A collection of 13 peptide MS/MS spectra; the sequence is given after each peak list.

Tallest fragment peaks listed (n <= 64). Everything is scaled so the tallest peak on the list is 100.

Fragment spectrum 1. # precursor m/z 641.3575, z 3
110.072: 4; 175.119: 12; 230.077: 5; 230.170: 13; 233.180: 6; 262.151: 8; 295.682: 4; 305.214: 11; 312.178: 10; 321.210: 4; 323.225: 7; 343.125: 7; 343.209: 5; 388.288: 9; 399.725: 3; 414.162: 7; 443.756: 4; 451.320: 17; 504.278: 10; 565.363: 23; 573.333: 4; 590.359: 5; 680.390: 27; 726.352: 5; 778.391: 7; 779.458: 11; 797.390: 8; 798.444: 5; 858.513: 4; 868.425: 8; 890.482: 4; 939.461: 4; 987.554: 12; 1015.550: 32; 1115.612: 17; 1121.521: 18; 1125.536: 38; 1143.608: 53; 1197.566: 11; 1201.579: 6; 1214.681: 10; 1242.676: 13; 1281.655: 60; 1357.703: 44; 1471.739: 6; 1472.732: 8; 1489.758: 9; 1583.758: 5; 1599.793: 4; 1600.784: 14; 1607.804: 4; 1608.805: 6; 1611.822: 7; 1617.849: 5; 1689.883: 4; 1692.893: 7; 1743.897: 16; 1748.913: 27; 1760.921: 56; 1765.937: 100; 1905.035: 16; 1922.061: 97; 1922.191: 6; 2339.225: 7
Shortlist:
1. (tmtpro)-REPGAAEQVDNK(tmtpro) - 99%
Mods: a TMTpro tag on the N-terminus and a TMTpro tag on K12
Calculated mass: 1921.0514 Da
Bonds covered: 7 of 11
Protein: Rabankyrin-5 (ANKFY1, A0A9F3QUQ5)
Neutral mass: 1921.051 Da
Identified fragments: 295.682 (b2++), 305.214 (tag ion), 399.725 (b5-NH3++), 443.756 (b6++), 451.320 (y1), 565.363 (y2), 573.333 (b2-NH3), 590.359 (b2), 680.390 (y3), 779.458 (y4), 798.444 (b5-NH3), 890.482 (y5-NH3), 987.554 (a7), 1015.550 (b7), 1115.612 (a8), 1143.608 (b8), 1214.681 (a9), 1242.676 (b9), 1357.703 (b10), 1471.739 (b11), 1472.732 (b11 iso1), 1922.061 (parent)

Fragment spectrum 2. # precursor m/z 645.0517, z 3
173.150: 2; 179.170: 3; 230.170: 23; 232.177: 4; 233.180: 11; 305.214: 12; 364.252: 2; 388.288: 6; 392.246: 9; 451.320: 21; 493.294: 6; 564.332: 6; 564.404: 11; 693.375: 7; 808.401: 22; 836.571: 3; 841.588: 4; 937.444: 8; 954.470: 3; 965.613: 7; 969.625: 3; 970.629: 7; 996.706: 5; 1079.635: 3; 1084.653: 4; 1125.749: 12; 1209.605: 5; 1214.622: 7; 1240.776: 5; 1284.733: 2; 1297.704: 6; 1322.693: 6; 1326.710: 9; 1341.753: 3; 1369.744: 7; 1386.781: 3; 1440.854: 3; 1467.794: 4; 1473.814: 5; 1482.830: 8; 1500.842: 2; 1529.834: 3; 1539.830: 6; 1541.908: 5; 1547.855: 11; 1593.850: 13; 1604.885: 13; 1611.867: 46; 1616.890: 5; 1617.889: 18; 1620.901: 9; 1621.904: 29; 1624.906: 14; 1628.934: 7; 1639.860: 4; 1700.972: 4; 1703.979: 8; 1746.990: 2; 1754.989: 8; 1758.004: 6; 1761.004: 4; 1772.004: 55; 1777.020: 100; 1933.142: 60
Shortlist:
1. (tmtpro)-STAEDEK(tmtpro)LK(tmtpro) - 99%
Mods: a TMTpro tag on the N-terminus, a TMTpro tag on K7 and a TMTpro tag on K9
Calculated mass: 1932.1349 Da
Bonds covered: 8 of 8
Protein: Heat shock cognate 71 kDa protein-like (LOC103059585, A0A9F2WEE5)
Neutral mass: 1932.133 Da
Identified fragments: 305.214 (tag ion), 364.252 (a1), 392.246 (b1), 451.320 (y1), 493.294 (b2), 564.332 (b3), 564.404 (y2), 693.375 (b4), 808.401 (b5), 937.444 (b6), 996.706 (y3), 1125.749 (y4), 1240.776 (y5), 1341.753 (a7), 1369.744 (b7), 1440.854 (y7), 1482.830 (b8), 1541.908 (y8), 1933.142 (parent)

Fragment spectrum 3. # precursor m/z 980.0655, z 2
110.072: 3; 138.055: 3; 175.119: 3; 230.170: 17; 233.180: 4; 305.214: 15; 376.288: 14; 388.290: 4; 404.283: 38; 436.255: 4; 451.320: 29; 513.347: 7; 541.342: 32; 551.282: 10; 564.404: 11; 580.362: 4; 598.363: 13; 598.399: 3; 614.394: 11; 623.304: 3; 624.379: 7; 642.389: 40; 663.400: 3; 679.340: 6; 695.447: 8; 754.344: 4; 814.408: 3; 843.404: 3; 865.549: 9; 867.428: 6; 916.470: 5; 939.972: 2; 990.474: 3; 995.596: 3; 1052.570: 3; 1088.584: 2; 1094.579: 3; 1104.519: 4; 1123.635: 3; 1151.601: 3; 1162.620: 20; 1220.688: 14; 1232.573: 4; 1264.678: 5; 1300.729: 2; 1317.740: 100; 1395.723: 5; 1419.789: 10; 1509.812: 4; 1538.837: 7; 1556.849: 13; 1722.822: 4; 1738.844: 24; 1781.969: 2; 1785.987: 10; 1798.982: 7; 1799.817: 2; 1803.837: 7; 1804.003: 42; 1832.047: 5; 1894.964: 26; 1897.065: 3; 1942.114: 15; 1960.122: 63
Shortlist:
1. (tmtpro)-VHTPPEEGLMLK(tmtpro) - 99%
Mods: a TMTpro tag on the N-terminus and a TMTpro tag on K12
Calculated mass: 1958.1156 Da
Bonds covered: 10 of 11
Protein: Protein-glutamine gamma-glutamyltransferase 2 (TGM2, A0A9F3QUC0)
Neutral mass: 1958.116 Da
Identified fragments: 110.072 (immonium H), 305.214 (tag ion), 376.288 (a1), 404.283 (b1), 451.320 (y1), 513.347 (a2), 541.342 (b2), 564.404 (y2), 614.394 (a3), 623.304 (int(PPEEGL)), 624.379 (b3-H2O), 642.389 (b3), 695.447 (y3), 865.549 (y5), 1094.579 (b7), 1123.635 (y7), 1151.601 (b8), 1220.688 (y8), 1264.678 (b9), 1317.740 (y9), 1395.723 (b10)

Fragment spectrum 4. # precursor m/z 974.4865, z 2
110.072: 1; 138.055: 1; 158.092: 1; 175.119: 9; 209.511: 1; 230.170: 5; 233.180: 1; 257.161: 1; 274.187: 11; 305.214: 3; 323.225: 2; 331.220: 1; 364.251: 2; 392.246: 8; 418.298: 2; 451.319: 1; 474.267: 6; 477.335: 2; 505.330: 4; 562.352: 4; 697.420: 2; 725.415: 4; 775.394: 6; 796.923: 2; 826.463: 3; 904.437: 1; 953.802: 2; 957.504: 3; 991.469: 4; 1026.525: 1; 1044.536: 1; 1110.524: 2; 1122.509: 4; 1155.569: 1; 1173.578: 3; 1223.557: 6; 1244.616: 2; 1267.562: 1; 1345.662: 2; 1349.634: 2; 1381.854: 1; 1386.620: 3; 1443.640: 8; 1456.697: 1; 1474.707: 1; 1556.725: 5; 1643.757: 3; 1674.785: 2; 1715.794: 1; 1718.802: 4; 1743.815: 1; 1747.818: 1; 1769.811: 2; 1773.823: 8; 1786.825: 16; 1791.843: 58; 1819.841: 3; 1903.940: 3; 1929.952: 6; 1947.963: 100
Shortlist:
1. (tmtpro)-SLGYTMSEATEAEVR - 99%
Mods: a TMTpro tag on the N-terminus
Calculated mass: 1946.9580 Da
Bonds covered: 13 of 14
Protein: Xin actin-binding repeat-containing protein 2 (XIRP2, A0A9F2R0K0)
Neutral mass: 1946.958 Da
Identified fragments: 158.092 (y1-NH3), 175.119 (y1), 257.161 (y2-NH3), 274.187 (y2), 305.214 (tag ion), 364.251 (a1), 392.246 (b1), 474.267 (y4), 477.335 (a2), 505.330 (b2), 562.352 (b3), 697.420 (a4), 725.415 (b4), 775.394 (y7), 826.463 (b5), 904.437 (y8), 957.504 (b6), 991.469 (y9), 1026.525 (b7-H2O), 1044.536 (b7), 1122.509 (y10), 1155.569 (b8-H2O), 1173.578 (b8), 1223.557 (y11), 1244.616 (b9), 1345.662 (b10), 1386.620 (y12), 1443.640 (y13), 1456.697 (b11-H2O), 1474.707 (b11), 1556.725 (y14), 1674.785 (b13), 1947.963 (parent)

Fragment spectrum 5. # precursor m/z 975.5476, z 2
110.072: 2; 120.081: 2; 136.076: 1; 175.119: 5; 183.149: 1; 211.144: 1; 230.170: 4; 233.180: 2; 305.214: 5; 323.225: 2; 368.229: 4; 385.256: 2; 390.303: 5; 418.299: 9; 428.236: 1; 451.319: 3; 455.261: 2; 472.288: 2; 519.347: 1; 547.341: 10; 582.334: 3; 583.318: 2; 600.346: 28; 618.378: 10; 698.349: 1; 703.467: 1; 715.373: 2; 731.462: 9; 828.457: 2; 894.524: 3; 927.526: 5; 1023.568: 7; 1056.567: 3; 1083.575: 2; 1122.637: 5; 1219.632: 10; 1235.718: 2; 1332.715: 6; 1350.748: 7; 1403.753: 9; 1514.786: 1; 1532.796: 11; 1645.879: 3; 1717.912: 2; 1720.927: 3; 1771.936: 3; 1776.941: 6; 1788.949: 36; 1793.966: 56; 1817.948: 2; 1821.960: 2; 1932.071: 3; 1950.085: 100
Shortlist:
1. (tmtpro)-LEAIYEVIDQSPIR - 99%
Mods: a TMTpro tag on the N-terminus
Calculated mass: 1949.0794 Da
Bonds covered: 12 of 13
Protein: Coiled-coil domain-containing protein 80 (CCDC80, A0A9F2QUG8)
Neutral mass: 1949.081 Da
Identified fragments: 136.076 (immonium Y), 175.119 (y1), 183.149 (int(PI-CO)), 211.144 (int(PI)), 305.214 (tag ion), 368.229 (y3-NH3), 385.256 (y3), 390.303 (a1), 418.299 (b1), 455.261 (y4-NH3), 472.288 (y4), 519.347 (a2), 547.341 (b2), 582.334 (y5-H2O), 583.318 (y5-NH3), 600.346 (y5), 618.378 (b3), 698.349 (y6-NH3), 703.467 (a4), 715.373 (y6), 731.462 (b4), 828.457 (y7), 894.524 (b5), 927.526 (y8), 1023.568 (b6), 1056.567 (y9), 1122.637 (b7), 1219.632 (y10), 1235.718 (b8), 1332.715 (y11), 1350.748 (b9), 1403.753 (y12), 1514.786 (y13-H2O), 1532.796 (y13), 1950.085 (parent)

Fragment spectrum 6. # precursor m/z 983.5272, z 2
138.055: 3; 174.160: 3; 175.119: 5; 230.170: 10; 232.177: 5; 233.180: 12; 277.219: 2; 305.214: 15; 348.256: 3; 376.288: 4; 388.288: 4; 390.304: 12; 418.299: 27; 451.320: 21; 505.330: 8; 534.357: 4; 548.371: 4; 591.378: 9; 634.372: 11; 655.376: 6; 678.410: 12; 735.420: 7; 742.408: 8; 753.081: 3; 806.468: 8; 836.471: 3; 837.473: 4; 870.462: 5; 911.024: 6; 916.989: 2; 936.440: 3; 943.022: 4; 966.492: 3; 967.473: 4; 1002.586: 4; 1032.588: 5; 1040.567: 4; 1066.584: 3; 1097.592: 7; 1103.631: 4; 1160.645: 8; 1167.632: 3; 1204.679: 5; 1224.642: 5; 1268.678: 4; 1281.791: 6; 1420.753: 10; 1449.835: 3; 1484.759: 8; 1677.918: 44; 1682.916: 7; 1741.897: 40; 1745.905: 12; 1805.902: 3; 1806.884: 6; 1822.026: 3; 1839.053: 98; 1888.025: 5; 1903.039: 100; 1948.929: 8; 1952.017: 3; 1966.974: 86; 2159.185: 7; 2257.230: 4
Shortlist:
1. (tmtpro)-ISETTM(ox)LQSGM(ox)K(tmtpro) - 99%
Mods: a TMTpro tag on the N-terminus, oxidation on M6, oxidation on M11 and a TMTpro tag on K12
Calculated mass: 1965.0408 Da
Bonds covered: 9 of 11
Protein: Afadin (AFDN, A0A9F3QVP2)
Neutral mass: 1965.040 Da
Identified fragments: 305.214 (tag ion), 390.304 (a1), 418.299 (b1), 451.320 (y1), 505.330 (b2), 534.357 (y2-CH4SO), 591.378 (y3-CH4SO), 634.372 (b3), 655.376 (y3), 678.410 (y4-CH4SO), 735.420 (b4), 742.408 (y4), 806.468 (y5-CH4SO), 836.471 (b5), 837.473 (b5 iso1), 870.462 (y5), 1032.588 (b7-CH4SO), 1066.584 (y7-CH4SO), 1160.645 (b8-CH4SO), 1167.632 (y8-CH4SO), 1224.642 (b8), 1268.678 (y9-CH4SO), 1484.759 (y11-CH4SO)

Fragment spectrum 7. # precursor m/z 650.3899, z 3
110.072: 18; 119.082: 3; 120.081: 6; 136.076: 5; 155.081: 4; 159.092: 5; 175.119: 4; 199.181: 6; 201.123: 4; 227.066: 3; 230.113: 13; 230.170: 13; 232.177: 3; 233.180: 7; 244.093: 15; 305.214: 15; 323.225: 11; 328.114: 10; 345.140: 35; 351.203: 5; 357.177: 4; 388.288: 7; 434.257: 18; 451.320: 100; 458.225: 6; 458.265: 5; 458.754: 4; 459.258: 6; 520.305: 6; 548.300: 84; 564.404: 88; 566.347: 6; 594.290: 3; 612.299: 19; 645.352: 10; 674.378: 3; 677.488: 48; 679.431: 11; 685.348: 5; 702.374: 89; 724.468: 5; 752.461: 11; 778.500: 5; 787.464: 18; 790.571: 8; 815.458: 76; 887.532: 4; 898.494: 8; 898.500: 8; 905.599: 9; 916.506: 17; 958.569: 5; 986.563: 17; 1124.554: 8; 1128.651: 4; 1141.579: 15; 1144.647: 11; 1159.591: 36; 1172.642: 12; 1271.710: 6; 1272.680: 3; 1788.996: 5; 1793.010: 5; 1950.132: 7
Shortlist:
1. (tmtpro)-ENPGLTQDIIIK(tmtpro) - 99%
Mods: a TMTpro tag on the N-terminus and a TMTpro tag on K12
Calculated mass: 1948.1490 Da
Bonds covered: 11 of 11
Protein: Programmed cell death protein 10 (PDCD10, A0A9F2R788)
Neutral mass: 1948.148 Da
Identified fragments: 155.081 (int(PG)), 230.113 (int(TQ)), 244.093 (int(QD)), 305.214 (tag ion), 345.140 (int(TQD)), 357.177 (int(QDI)), 434.257 (b1), 451.320 (y1), 458.225 (int(LTQD)), 520.305 (a2), 548.300 (b2), 564.404 (y2), 612.299 (int(PGLTQD)), 645.352 (b3), 674.378 (a4), 677.488 (y3), 685.348 (b4-NH3), 702.374 (b4), 787.464 (a5), 790.571 (y4), 815.458 (b5), 898.494 (b6-H2O), 905.599 (y5), 916.506 (b6), 1141.579 (b8-H2O), 1159.591 (b8), 1272.680 (b9)

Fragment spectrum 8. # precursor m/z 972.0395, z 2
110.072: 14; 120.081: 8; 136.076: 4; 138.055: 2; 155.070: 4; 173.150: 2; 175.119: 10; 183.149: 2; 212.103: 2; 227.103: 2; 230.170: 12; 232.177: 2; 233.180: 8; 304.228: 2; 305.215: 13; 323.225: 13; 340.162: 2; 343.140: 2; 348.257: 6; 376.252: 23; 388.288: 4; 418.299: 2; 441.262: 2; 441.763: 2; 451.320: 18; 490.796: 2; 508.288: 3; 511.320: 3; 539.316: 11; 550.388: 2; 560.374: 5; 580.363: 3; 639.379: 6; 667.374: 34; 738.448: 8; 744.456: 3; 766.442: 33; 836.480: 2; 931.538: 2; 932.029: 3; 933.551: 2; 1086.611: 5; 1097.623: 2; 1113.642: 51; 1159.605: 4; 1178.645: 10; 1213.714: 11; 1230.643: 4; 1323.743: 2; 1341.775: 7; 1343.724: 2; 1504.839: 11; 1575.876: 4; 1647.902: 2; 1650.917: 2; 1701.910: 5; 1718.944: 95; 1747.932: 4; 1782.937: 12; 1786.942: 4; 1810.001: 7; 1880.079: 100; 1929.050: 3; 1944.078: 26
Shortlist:
1. (tmtpro)-AYQVPM(ox)LAQLSVFR - 99%
Mods: a TMTpro tag on the N-terminus and oxidation on M6
Calculated mass: 1942.0671 Da
Bonds covered: 7 of 13
Protein: Glia-derived nexin (SERPINE2, A0A9F2RAC1)
Neutral mass: 1942.064 Da
Identified fragments: 120.081 (immonium F), 136.076 (immonium Y), 175.119 (y1), 305.215 (tag ion), 348.257 (a1), 376.252 (b1), 508.288 (y4), 511.320 (a2), 539.316 (b2), 639.379 (a3), 667.374 (b3), 738.448 (a4), 766.442 (b4), 933.551 (y8), 1113.642 (y10-CH4SO)

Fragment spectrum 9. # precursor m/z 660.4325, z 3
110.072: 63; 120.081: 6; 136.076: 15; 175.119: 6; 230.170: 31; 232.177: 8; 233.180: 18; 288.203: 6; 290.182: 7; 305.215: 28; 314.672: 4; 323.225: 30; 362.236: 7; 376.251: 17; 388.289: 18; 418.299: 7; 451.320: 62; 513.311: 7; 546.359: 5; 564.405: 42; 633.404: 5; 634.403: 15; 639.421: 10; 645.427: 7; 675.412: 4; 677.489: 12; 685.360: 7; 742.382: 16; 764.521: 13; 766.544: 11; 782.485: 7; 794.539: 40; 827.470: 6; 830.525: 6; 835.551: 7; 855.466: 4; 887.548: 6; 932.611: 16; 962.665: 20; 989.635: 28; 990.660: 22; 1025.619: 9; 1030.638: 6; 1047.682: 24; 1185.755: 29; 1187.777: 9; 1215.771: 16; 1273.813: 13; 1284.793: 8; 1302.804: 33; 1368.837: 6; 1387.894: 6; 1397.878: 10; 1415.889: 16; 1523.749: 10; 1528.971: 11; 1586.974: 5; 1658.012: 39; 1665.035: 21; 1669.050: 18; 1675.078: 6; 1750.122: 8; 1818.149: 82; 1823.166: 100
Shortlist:
1. (tmtpro)-GK(tmtpro)PVGPASILK(tmtpro) - 99%
Mods: a TMTpro tag on the N-terminus, a TMTpro tag on K2 and a TMTpro tag on K11
Calculated mass: 1978.2761 Da
Bonds covered: 9 of 10
Protein: Zinc finger Ran-binding domain-containing protein 2 (ZRANB2, A0A9F2N2F7)
Neutral mass: 1978.276 Da
Identified fragments: 305.215 (tag ion), 362.236 (b1), 451.320 (y1), 564.405 (y2), 677.489 (y3), 764.521 (y4), 766.544 (a2), 794.539 (b2), 835.551 (y5), 932.611 (y6), 962.665 (a4), 989.635 (y7), 990.660 (b4), 1047.682 (b5), 1185.755 (y9), 1187.777 (a7), 1215.771 (b7), 1284.793 (b8-H2O), 1302.804 (b8), 1387.894 (a9), 1397.878 (b9-H2O), 1415.889 (b9), 1528.971 (b10)

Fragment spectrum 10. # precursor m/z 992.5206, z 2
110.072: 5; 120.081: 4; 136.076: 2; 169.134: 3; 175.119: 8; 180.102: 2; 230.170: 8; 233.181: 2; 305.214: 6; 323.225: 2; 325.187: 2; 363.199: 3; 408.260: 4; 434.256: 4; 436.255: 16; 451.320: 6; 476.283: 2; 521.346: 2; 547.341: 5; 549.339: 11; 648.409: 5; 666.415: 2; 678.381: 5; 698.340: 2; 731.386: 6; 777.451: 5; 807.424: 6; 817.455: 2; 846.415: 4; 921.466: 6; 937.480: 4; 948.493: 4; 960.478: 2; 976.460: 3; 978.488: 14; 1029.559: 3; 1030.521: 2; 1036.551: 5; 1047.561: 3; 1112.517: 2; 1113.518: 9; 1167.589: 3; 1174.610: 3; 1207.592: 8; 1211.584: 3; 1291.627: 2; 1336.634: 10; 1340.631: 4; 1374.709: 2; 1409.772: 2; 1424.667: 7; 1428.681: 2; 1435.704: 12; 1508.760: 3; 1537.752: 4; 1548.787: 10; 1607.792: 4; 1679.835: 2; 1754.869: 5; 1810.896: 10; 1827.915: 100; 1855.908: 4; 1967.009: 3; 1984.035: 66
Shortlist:
1. (tmtpro)-MIVEC(cam)VMNNIISTR - 99%
Mods: a TMTpro tag on the N-terminus and carbamidomethylation on C5
Calculated mass: 1983.0276 Da
Bonds covered: 10 of 13
Protein: Fatty acid-binding protein, adipocyte (LOC103051979, A0A9F2R0R8)
Neutral mass: 1983.027 Da
Identified fragments: 175.119 (y1), 305.214 (tag ion), 363.199 (y3), 408.260 (a1), 436.255 (b1), 476.283 (y4), 521.346 (a2), 549.339 (b2), 648.409 (b3), 777.451 (b4), 817.455 (y7), 937.480 (b5), 948.493 (y8), 1029.559 (y9-H2O), 1036.551 (b6), 1047.561 (y9), 1167.589 (b7), 1207.592 (y10), 1336.634 (y11), 1435.704 (y12), 1508.760 (b10), 1548.787 (y13), 1984.035 (parent)

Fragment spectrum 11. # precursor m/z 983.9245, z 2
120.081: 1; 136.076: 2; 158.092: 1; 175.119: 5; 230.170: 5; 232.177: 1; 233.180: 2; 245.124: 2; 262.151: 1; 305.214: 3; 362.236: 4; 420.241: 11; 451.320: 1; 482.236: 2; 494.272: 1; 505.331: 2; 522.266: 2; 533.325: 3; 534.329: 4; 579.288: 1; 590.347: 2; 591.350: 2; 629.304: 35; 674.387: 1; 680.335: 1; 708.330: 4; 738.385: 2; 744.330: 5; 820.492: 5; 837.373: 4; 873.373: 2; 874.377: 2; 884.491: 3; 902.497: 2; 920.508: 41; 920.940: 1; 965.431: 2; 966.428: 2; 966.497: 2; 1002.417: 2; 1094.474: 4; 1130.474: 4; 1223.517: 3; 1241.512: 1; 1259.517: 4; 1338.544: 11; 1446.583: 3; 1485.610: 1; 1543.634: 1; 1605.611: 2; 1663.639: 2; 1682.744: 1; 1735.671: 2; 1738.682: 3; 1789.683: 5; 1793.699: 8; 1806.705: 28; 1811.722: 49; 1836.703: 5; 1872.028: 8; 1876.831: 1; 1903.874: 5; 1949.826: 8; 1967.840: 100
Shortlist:
1. (tmtpro)-GC(cam)GEEQEEDFGYSR - 99%
Mods: a TMTpro tag on the N-terminus and carbamidomethylation on C2
Calculated mass: 1965.8335 Da
Bonds covered: 12 of 13
Protein: Mitochondrial inner membrane protease ATP23 (ATP23, A0A9F2WIJ4)
Neutral mass: 1965.834 Da
Identified fragments: 120.081 (immonium F), 136.076 (immonium Y), 158.092 (y1-NH3), 175.119 (y1), 245.124 (y2-NH3), 262.151 (y2), 305.214 (tag ion), 362.236 (b1), 482.236 (y4), 494.272 (a2), 522.266 (b2), 579.288 (b3), 629.304 (y5), 680.335 (a4), 708.330 (b4), 744.330 (y6), 837.373 (b5), 873.373 (y7), 965.431 (b6), 1002.417 (y8), 1094.474 (b7), 1130.474 (y9), 1223.517 (b8), 1241.512 (y10-H2O), 1259.517 (y10), 1338.544 (b9), 1485.610 (b10), 1605.611 (y13)

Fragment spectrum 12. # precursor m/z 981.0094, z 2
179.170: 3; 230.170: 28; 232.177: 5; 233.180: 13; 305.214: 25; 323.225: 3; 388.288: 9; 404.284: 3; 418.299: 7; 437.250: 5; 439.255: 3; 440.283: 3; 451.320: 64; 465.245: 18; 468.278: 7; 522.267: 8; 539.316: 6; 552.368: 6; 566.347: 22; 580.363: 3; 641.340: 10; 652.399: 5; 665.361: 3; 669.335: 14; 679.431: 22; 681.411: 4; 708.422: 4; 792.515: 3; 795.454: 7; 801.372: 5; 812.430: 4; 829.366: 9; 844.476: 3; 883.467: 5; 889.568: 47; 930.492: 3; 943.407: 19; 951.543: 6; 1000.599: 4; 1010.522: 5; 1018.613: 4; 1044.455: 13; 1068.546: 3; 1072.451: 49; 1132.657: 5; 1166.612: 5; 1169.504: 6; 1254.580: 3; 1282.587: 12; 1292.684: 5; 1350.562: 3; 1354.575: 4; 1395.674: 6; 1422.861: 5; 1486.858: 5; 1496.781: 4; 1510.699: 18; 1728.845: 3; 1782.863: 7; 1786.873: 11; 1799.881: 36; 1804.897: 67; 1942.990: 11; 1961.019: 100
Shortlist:
1. (tmtpro)-C(cam)GFC(cam)NEPILDK(tmtpro) - 99%
Mods: a TMTpro tag on the N-terminus, carbamidomethylation on C1, carbamidomethylation on C4 and a TMTpro tag on K11
Calculated mass: 1960.0044 Da
Bonds covered: 10 of 10
Protein: Transforming growth factor beta-1-induced transcript 1 protein (TGFB1I1, A0A9F5MWV2)
Neutral mass: 1960.004 Da
Identified fragments: 305.214 (tag ion), 437.250 (a1), 439.255 (int(PILD)), 451.320 (y1), 465.245 (b1), 522.267 (b2), 566.347 (y2), 641.340 (a3), 669.335 (b3), 679.431 (y3), 792.515 (y4), 801.372 (a4), 829.366 (b4), 889.568 (y5), 943.407 (b5), 1000.599 (y6-H2O), 1018.613 (y6), 1044.455 (a6), 1072.451 (b6), 1132.657 (y7), 1169.504 (b7), 1282.587 (b8), 1292.684 (y8), 1395.674 (b9), 1496.781 (y10), 1510.699 (b10), 1961.019 (parent)

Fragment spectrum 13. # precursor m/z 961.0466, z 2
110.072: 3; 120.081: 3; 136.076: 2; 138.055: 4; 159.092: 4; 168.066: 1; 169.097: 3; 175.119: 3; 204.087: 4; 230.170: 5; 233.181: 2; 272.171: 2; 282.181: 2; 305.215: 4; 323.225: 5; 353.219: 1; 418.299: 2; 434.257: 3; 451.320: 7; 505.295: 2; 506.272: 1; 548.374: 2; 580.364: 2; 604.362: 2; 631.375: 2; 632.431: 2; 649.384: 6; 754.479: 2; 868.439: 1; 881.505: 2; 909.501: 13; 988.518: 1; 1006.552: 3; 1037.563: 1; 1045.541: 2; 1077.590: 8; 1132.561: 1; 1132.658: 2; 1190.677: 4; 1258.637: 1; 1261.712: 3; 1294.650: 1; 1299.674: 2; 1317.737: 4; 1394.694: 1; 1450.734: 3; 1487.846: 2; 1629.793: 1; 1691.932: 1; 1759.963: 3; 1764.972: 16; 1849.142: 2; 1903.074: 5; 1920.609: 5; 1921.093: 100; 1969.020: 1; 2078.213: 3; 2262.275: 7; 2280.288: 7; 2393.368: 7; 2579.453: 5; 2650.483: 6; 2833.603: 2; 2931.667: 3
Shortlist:
1. (tmtpro)-EAVNATFPIGLVMVR - 90%
Mods: a TMTpro tag on the N-terminus
Calculated mass: 1920.0827 Da
Bonds covered: 6 of 14
Protein: Deoxyribose-phosphate aldolase (DERA, A0A9F2N313)
Neutral mass: 1920.079 Da
Identified fragments: 120.081 (immonium F), 175.119 (y1), 305.215 (tag ion), 434.257 (b1), 505.295 (b2), 604.362 (b3), 1037.563 (b7), 1132.658 (y10), 1317.737 (y12), 1487.846 (y14), 1921.093 (parent)

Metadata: The sample was prepared from Python bivittatus. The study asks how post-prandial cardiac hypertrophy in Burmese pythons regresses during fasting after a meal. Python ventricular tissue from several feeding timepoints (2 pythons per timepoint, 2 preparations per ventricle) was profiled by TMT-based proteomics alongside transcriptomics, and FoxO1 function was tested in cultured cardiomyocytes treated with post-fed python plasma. Protease for the digest: trypsin. The spectra were recorded on Q Exactive HF-X. Fragment peaks have been charge-reduced to 1+ wherever their charge could be determined.